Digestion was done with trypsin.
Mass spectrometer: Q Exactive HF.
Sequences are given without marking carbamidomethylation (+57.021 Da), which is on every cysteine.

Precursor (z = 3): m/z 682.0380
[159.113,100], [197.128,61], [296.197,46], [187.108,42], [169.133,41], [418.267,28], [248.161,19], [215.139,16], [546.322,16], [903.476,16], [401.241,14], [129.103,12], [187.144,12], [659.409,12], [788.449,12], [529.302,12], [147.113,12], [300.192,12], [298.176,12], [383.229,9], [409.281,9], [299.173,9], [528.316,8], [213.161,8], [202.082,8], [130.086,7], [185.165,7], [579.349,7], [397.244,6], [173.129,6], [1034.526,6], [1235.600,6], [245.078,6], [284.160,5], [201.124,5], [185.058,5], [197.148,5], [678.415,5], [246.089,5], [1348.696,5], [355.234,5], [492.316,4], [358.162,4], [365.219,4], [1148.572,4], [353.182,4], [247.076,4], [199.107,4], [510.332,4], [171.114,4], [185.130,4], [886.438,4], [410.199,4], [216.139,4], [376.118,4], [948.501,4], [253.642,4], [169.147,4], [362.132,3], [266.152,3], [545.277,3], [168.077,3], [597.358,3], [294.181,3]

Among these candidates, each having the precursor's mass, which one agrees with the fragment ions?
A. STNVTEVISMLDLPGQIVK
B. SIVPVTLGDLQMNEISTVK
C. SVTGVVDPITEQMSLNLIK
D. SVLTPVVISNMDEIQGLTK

SVLTPVVISNMDEIQGLTK, choice D. The number of matched b and y ions is 1 for A, 5 for B, 3 for C and 15 for D.

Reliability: high, 99%
Fragment annotation: {"y1": 147.113, "y2": 248.161, "y4": 418.267, "y5": 546.322, "y6": 659.409, "y7": 788.449, "y8": 903.476, "y9": 1034.526, "y10": 1148.572, "y11": 1235.600, "y12": 1348.696, "b2": 187.108, "b3": 300.192, "b4": 401.241, "b6": 597.358, "y1-H2O": 129.103, "y1-NH3": 130.086, "y4-NH3(2+)": 201.124, "y5-H2O": 528.316, "y5-NH3": 529.302, "y8-NH3": 886.438, "b4-H2O": 383.229, "b6-H2O": 579.349, "b7-H2O": 678.415, "a2": 159.113, "internal-PV-CO": 169.133, "internal-GL": 171.114, "internal-VL-CO": 185.165, "internal-LT-CO": 187.144, "internal-PV": 197.128, "internal-TP": 199.107, "internal-SN": 202.082, "internal-VL": 213.161, "internal-LT": 215.139, "internal-DE": 245.078, "internal-NM": 246.089, "internal-MD": 247.076, "internal-PVV": 296.197, "internal-TPV": 298.176, "internal-IQG": 299.173, "internal-DEI": 358.162, "internal-MDE": 376.118, "internal-TPVV": 397.244, "internal-PVVI": 409.281}